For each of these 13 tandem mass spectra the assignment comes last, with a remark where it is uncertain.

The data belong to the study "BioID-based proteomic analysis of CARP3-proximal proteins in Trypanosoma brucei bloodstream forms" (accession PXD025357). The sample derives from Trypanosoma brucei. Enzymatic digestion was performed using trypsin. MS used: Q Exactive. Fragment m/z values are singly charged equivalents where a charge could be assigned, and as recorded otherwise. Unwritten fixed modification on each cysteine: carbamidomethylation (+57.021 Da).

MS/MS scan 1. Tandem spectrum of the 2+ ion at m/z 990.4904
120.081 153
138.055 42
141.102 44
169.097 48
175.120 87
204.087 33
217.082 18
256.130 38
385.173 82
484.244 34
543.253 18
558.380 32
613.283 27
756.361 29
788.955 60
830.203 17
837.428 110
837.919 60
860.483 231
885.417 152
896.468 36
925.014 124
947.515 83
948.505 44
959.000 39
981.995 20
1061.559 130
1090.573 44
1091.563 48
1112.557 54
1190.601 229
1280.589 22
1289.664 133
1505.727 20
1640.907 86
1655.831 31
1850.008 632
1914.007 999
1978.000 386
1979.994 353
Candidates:
#1 ASFPASEVENSPSTSTLVR via the M+1 peak (prob. 90%)
Calculated monoisotopic mass: 1977.9643 Da
Assignments:
m/z 860.483: y8
m/z 1190.601: y11
m/z 120.081: immonium F
m/z 1289.664: y12
m/z 1061.559: y10
m/z 837.428: y16^2
m/z 175.120: y1
m/z 947.515: y9
m/z 385.173: int(PASE)
m/z 256.130: int(PAS)
m/z 484.244: int(PASEV)
m/z 1655.831: y16-H2O
m/z 613.283: int(PASEVE)
m/z 1505.727: y14
m/z 543.253: b6-H2O

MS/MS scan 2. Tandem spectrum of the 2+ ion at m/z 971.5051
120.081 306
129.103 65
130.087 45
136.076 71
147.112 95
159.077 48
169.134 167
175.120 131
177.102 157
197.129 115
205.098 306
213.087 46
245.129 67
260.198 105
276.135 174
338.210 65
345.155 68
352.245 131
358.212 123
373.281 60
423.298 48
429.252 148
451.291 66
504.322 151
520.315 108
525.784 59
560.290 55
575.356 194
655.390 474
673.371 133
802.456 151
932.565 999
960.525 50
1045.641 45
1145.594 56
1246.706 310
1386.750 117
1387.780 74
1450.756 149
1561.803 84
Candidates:
#1 GFASQGM[+15.9949]GGSIPFIAMLLK via the M+1 peak (prob. 99%)
Calculated monoisotopic mass: 1939.9900 Da
Assignments:
m/z 932.565: y8
m/z 1246.706: y12
m/z 120.081: immonium F
m/z 205.098: b2
m/z 575.356: y5
m/z 276.135: b3
m/z 177.102: a2
m/z 504.322: y4
m/z 1450.756: y14
m/z 429.252: int(PFIA)
m/z 673.371: int(PFIAML)
m/z 358.212: int(IPF)
m/z 260.198: y2
m/z 147.112: y1
m/z 1561.803: y15-NH3
m/z 345.155: b4-H2O
m/z 245.129: int(PF)
m/z 129.103: y1-H2O
m/z 373.281: y3
m/z 560.290: int(PFIAM)
m/z 159.077: int(AS)
m/z 1045.641: y9
m/z 130.087: y1-NH3

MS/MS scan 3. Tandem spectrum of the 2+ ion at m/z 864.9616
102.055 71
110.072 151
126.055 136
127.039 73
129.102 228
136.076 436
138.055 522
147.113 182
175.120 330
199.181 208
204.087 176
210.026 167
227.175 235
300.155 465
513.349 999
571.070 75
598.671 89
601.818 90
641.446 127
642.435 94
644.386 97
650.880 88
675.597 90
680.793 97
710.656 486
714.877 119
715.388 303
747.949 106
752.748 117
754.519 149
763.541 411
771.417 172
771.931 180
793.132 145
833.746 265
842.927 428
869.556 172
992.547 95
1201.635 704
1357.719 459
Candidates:
#1 ADLAGVGCDDIKPLRK via the M+1 peak (prob. 99%)
Calculated monoisotopic mass: 1726.9036 Da
Assignments:
m/z 513.349: y4
m/z 1201.635: y10
m/z 300.155: b3
m/z 1357.719: y12
m/z 129.102: y1-H2O
m/z 147.113: y1
m/z 771.417: y14^2
m/z 869.556: y7
m/z 754.519: y6
m/z 641.446: y5
m/z 714.877: y13^2

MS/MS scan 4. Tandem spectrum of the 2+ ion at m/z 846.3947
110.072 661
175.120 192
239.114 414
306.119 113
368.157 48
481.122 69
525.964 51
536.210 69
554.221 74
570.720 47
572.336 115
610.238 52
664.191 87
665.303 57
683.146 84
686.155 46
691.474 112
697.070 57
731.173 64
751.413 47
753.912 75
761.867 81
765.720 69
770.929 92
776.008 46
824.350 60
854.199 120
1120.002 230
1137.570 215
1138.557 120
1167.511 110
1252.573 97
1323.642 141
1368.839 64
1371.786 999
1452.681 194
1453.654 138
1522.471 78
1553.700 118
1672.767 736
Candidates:
#1 HTEADGGSANYLAQTR via the M+1 peak (prob. 90%)
Calculated monoisotopic mass: 1689.7707 Da
Assignments:
m/z 110.072: immonium H
m/z 239.114: b2
m/z 1137.570: y11
m/z 1452.681: y14
m/z 175.120: y1
m/z 1323.642: y13
m/z 1553.700: y15
m/z 1252.573: y12
m/z 554.221: b5
m/z 536.210: b5-H2O
m/z 368.157: b3
m/z 751.413: y6

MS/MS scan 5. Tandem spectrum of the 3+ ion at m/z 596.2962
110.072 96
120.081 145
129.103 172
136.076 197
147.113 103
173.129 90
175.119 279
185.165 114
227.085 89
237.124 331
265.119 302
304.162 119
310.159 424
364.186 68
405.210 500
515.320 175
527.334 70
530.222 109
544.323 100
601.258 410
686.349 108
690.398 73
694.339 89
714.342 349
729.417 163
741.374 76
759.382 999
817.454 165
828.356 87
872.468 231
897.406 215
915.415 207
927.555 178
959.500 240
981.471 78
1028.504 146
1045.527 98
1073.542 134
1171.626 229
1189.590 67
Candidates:
#1 ERDEALNSLK[+226.0776]TER (prob. 90%)
Calculated monoisotopic mass: 1785.8679 Da | Precursor error: -0.7 ppm
Assignments:
m/z 759.382: y4
m/z 405.210: y3
m/z 601.258: b5
m/z 714.342: b6
m/z 175.119: y1
m/z 959.500: y6
m/z 872.468: y5
m/z 897.406: b8-H2O
m/z 915.415: b8
m/z 1028.504: b9
m/z 1073.542: y7
m/z 304.162: y2
m/z 530.222: b4
m/z 686.349: a6
m/z 741.374: y4-H2O

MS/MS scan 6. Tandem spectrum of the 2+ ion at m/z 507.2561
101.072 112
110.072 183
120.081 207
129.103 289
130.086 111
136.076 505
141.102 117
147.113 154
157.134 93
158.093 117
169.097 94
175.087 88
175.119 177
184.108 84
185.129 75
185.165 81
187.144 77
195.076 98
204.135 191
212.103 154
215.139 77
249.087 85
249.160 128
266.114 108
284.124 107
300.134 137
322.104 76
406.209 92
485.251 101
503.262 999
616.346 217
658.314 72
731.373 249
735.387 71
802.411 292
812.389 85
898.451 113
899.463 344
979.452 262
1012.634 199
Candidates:
#1 NPADLPW[+15.9949]GK (prob. 75%)
Assignments:
m/z 503.262: y4
m/z 899.463: y8
m/z 802.411: y7
m/z 129.103: y1-H2O
m/z 731.373: y6
m/z 616.346: y5
m/z 204.135: y2
m/z 212.103: b2
m/z 147.113: y1
m/z 300.134: int(PW[+15.9949])
m/z 141.102: int(PA-CO)
m/z 130.086: y1-NH3
m/z 266.114: b3-NH3
m/z 284.124: int(PAD)
m/z 485.251: y4-H2O
m/z 195.076: b2-NH3
m/z 169.097: int(PA)
m/z 406.209: y3
m/z 184.108: a2

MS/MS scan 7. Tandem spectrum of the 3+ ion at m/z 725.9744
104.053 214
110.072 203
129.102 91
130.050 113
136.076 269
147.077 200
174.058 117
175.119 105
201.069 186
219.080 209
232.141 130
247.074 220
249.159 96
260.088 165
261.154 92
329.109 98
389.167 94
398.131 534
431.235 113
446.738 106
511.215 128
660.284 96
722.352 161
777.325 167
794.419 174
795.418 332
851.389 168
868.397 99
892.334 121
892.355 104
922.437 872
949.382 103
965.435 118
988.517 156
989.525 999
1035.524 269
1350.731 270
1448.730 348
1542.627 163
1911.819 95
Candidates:
#1 MDPGAHQGNDN[+0.9840]GLDNNHLQQ (prob. 40%)
#2 MDPGAHQGN[+0.9840]DNGLDNNHLQQ (prob. 5%)
Assignments for the first candidate:
m/z 247.074: b2
m/z 104.053: immonium M
m/z 219.080: a2
m/z 110.072: immonium H
m/z 147.077: y1
m/z 965.435: y18^2
m/z 130.050: y1-NH3
m/z 868.397: y7
m/z 1911.819: y18-H2O

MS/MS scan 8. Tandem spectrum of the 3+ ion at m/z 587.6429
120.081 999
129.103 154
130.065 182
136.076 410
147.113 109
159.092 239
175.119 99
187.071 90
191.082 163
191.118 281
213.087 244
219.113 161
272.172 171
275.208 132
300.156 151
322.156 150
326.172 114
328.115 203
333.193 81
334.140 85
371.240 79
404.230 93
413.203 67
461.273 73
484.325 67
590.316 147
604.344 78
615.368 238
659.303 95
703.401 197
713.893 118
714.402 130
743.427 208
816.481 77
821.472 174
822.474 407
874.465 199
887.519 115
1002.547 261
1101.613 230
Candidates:
#1 FADPDIVDAIIEADKK via the M+1 peak (prob. 99%)
Calculated monoisotopic mass: 1758.9040 Da
Assignments:
m/z 120.081: immonium F
m/z 191.118: a2
m/z 1002.547: y9
m/z 213.087: int(DP)
m/z 1101.613: y10
m/z 328.115: int(DPD)
m/z 703.401: y6
m/z 219.113: b2
m/z 129.103: y1-H2O
m/z 300.156: int(DAI)
m/z 590.316: y5
m/z 275.208: y2
m/z 713.893: y13^2
m/z 887.519: y8
m/z 326.172: int(PDI)
m/z 147.113: y1
m/z 659.303: b6
m/z 187.071: int(AD)
m/z 334.140: b3
m/z 816.481: y7
m/z 461.273: y4

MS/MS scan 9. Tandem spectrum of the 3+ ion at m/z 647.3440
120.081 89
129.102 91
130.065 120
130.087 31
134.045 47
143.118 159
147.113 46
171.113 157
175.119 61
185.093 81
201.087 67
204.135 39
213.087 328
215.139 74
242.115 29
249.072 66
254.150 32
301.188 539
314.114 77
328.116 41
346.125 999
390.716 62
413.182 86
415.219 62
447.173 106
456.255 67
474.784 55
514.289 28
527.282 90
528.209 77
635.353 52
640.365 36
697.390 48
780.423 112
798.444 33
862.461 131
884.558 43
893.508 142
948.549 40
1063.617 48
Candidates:
#1 VAPGSTIALGTLVAEITPDD (prob. 90%)
Calculated monoisotopic mass: 1939.0150 Da | Precursor error: -2.5 ppm
Assignments:
m/z 346.125: y3
m/z 143.118: a2
m/z 171.113: b2
m/z 447.173: y4
m/z 527.282: int(PGSTIA)
m/z 249.072: y2
m/z 415.219: int(AEIT)
m/z 697.390: b8
m/z 1063.617: b12-H2O
m/z 134.045: y1
m/z 328.116: y3-H2O
m/z 242.115: int(PGS)

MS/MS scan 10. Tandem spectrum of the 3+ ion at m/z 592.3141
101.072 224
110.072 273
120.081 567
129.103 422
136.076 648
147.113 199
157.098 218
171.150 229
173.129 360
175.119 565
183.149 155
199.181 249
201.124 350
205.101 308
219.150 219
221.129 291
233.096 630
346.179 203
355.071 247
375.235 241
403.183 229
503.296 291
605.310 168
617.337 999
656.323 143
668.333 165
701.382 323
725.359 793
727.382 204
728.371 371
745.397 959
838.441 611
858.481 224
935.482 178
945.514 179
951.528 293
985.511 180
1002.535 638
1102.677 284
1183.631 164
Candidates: no confident match

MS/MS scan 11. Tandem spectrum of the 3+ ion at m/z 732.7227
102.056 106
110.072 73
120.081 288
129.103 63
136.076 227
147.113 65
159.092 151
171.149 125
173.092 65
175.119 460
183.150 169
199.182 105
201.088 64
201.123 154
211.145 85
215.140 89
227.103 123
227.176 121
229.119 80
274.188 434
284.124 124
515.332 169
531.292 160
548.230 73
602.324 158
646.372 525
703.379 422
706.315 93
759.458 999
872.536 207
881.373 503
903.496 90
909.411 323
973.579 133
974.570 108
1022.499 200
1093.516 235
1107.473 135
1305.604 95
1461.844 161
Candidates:
#1 VVTGHNADDLAETILMNILR via the M+1 peak (prob. 90%)
Calculated monoisotopic mass: 2194.1416 Da
Assignments:
m/z 759.458: y6
m/z 646.372: y5
m/z 175.119: y1
m/z 909.411: b9
m/z 1093.516: b11
m/z 872.536: y7
m/z 1022.499: b10
m/z 515.332: y4
m/z 201.123: int(VT)
m/z 973.579: y8
m/z 171.149: a2
m/z 227.176: int(IL)
m/z 102.056: immonium E
m/z 199.182: int(IL-CO)
m/z 1305.604: b13-H2O
m/z 215.140: int(TI)
m/z 229.119: int(DL)
m/z 110.072: immonium H
m/z 173.092: int(AE-CO)
m/z 201.088: int(AE)

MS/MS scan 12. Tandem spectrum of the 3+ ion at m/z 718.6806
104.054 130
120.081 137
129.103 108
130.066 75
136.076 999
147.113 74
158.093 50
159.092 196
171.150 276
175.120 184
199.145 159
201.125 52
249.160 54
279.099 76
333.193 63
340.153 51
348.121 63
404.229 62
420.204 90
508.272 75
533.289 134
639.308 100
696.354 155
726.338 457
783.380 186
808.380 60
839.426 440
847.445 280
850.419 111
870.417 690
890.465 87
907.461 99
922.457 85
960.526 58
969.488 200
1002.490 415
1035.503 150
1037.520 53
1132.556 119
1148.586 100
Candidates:
#1 VVYGASALEMYVSSYLMNR via the M+1 peak (prob. 90%)
Calculated monoisotopic mass: 2152.0333 Da
Assignments:
m/z 136.076: immonium Y
m/z 870.417: y7
m/z 171.150: a2
m/z 969.488: y8
m/z 783.380: y6
m/z 175.120: y1
m/z 199.145: b2
m/z 696.354: y5
m/z 533.289: y4
m/z 104.054: immonium M
m/z 1132.556: y9
m/z 420.204: y3
m/z 890.465: b9
m/z 158.093: y1-NH3

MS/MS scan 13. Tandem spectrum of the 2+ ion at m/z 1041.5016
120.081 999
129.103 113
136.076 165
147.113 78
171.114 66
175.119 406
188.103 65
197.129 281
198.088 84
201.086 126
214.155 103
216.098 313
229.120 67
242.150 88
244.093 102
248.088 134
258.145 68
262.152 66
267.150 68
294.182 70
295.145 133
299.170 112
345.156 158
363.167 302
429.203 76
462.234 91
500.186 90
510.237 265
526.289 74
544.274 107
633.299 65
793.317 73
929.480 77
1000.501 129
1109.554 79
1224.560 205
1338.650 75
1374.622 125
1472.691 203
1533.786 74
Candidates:
#1 NTFFVVDEEANSLASYFK via the M+1 peak (prob. 99%)
Calculated monoisotopic mass: 2079.9789 Da
Assignments:
m/z 120.081: immonium F
m/z 216.098: b2
m/z 363.167: b3
m/z 510.237: b4
m/z 1472.691: y13
m/z 136.076: immonium Y
m/z 345.156: b3-H2O
m/z 295.145: int(FF)
m/z 1000.501: y9
m/z 201.086: int(EA)
m/z 129.103: y1-H2O
m/z 544.274: y4
m/z 198.088: b2-H2O
m/z 147.113: y1
m/z 929.480: y8
m/z 294.182: y2
m/z 267.150: int(FF-CO)
m/z 188.103: a2